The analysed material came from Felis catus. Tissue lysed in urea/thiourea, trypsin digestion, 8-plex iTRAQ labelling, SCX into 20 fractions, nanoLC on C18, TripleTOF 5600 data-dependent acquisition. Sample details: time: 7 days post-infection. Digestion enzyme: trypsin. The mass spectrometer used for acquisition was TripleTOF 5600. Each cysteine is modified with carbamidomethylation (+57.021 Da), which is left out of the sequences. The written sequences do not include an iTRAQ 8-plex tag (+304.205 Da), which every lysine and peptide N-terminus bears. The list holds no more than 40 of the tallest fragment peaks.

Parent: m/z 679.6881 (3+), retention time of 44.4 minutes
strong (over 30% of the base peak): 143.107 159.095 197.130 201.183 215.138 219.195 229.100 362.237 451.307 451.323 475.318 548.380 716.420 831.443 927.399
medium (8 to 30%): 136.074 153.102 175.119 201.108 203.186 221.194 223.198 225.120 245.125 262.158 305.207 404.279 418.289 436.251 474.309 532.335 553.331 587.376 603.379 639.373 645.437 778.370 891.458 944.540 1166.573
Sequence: GLGTDEDTLDEILVSR
Confidence: confident, 99%
Alternatives: none in contention
Calculated mass: 2036.0580 Da
Precursor error: -7.6 ppm
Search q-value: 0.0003
Precursor neutral mass: 2036.042 Da
Fragment matches: {"y1": 175.12, "y4": 474.31, "y5": 587.38, "y6": 716.42, "y7": 831.44, "y8": 944.54, "b1": 362.24, "b2": 475.32, "b3": 532.34, "y2-NH3": 245.13}